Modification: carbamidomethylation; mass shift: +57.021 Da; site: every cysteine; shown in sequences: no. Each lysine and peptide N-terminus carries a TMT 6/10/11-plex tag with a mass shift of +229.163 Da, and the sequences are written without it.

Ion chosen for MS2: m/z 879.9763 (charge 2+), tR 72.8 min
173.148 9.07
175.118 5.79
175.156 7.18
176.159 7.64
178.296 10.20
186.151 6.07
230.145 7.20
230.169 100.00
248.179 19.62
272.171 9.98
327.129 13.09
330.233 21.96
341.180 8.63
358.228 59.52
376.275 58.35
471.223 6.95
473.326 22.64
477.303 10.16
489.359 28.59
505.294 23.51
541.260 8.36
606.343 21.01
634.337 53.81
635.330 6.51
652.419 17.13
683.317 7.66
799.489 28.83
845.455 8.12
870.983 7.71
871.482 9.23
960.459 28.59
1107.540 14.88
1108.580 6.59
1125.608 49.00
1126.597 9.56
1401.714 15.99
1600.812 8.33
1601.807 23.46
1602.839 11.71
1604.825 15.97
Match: QFEPNDFYLK - firm, 99%
Elemental formula: C78[13C]8H125N15[15N]2O22 | Precursor mass error: -0.8 ppm | Matched intensity: 68% | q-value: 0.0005
Ion assignments: [(230.169, "cleaved tag"), (358.228, "b1+"), (376.275, "y1+"), (634.337, "b3+"), (1125.608, "y7+"), (799.489, "y4+"), (489.359, "y2+"), (960.459, "b6+"), (505.294, "b2+"), (330.233, "a1+"), (606.343, "a3+"), (652.419, "y3+"), (1401.714, "y9+"), (327.129, "internal PND"), (477.303, "a2+"), (1108.580, "y7-NH3+")]

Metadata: Species in the dataset: Homo sapiens and Mus musculus. Sample conditions: method: TMT isobaric labelling, high pH reversed-phase fractionation, nanoLC-MS/MS DDA; fraction: fraction 3. Cleavage enzyme: trypsin. Fragmentation | HCD.